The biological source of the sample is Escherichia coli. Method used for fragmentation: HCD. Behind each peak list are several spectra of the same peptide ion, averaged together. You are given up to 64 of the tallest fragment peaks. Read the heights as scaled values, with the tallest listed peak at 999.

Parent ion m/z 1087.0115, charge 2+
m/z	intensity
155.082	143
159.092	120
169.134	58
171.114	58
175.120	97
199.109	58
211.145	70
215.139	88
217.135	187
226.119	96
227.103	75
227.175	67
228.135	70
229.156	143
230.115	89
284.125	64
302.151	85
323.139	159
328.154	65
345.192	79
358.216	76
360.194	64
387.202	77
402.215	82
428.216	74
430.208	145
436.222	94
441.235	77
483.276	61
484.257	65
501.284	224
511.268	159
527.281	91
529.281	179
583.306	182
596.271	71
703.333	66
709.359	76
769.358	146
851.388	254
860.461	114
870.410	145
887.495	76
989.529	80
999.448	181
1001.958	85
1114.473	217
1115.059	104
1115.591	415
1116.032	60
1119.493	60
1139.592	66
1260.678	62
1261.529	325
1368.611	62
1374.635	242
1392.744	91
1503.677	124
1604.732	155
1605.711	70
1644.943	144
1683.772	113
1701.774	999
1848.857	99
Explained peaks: 228.135 [b3 +VGA], 529.281 [b6 +GPF], 511.268 [b6-18], 709.359 [b8-18], 501.284 [a6]
Rank 1: VGAGPFPTELFDETGEFLC[Oxidation]K - weak, 60%